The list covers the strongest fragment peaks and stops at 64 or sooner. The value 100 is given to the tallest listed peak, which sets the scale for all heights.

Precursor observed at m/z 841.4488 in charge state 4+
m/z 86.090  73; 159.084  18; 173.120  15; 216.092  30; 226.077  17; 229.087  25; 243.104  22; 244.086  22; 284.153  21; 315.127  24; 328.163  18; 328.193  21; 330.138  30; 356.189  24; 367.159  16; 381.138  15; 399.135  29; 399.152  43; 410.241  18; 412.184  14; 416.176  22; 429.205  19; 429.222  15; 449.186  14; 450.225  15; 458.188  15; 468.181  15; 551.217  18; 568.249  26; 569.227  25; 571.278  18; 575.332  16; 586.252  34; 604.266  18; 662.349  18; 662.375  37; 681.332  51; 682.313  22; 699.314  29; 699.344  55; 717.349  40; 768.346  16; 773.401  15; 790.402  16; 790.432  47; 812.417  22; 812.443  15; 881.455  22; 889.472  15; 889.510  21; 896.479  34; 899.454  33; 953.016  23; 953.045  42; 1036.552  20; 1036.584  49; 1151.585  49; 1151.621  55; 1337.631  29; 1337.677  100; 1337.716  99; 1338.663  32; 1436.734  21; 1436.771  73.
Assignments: 575.332 y4; 662.349 y5; 790.432 y6; 889.472 y7; 1036.552 y8; 1151.585 y9; 1337.677 y10; 1436.734 y11; 896.479 y15++; 953.016 y16++; 315.127 b3; 416.176 b4; 604.266 b6; 717.349 b7; 773.401 y6-NH3; 399.152 b4-NH3; 586.252 b6-H2O; 699.344 b7-H2O; 812.417 b8-H2O; 899.454 b9-H2O; 328.163 NNV internal; 429.222 NWK internal; 449.186 WDF internal
Best match: QDATSTIISITNNVIGQGLVWDFVQSNWKK (0.90)
Modifications: none; Elemental formula: C151H236N40O47; Theoretical neutral mass: 3361.7307 Da; Mass error: +10.5 ppm; Intensity explained: 37%; Cleavages seen: 14 of 29; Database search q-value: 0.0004; Organism: Homo sapiens; Residues the ladder does not order: Q1-A3, S5-T6, I8-V14, G16-L19, N27-K30

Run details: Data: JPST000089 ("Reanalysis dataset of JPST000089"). Sample source (organism): Homo sapiens. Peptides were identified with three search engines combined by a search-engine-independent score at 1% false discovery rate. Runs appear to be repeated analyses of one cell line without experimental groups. Recorded for this sample: strain: TIG-120; material: dermal fibroblast cells. Proteins were proteolysed with trypsin. The peptides were measured on TripleTOF 5600.